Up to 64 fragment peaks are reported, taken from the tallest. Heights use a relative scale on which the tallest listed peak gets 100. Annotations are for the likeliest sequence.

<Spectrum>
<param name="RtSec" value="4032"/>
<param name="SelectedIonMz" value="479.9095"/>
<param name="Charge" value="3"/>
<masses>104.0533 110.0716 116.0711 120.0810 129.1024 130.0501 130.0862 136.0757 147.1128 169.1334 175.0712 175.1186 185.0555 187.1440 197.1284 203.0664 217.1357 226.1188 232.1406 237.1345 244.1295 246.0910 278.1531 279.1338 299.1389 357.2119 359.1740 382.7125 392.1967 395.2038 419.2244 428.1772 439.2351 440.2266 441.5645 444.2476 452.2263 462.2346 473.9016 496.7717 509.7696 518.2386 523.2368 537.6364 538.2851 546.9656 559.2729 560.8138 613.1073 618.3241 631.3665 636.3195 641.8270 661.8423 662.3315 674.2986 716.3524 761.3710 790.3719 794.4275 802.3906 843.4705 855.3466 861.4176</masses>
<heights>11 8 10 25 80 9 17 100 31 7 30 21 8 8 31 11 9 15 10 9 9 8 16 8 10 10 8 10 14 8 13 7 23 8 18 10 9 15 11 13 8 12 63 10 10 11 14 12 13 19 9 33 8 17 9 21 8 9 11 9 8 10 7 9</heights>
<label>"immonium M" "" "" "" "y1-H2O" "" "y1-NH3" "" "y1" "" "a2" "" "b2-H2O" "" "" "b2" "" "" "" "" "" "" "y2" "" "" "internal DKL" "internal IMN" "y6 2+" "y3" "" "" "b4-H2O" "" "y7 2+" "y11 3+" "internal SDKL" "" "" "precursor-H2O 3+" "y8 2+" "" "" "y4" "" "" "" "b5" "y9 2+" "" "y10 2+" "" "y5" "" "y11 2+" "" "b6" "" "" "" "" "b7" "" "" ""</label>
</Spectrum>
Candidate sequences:
1. DSDKLDKIMNMK: 0.99
Error: +4.4 ppm
Backbone bonds with an ion: 11 of 11
Source protein: Transcription initiation factor TFIID subunit 5 (TAF5, Q15542)
Location: 434-445
Order not fixed by the main ion series: none

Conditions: The sample under study is from Homo sapiens. Recorded for this sample: strain: HEK293T; material: cells. For digestion, trypsin was used. The fragmentation method was HCD.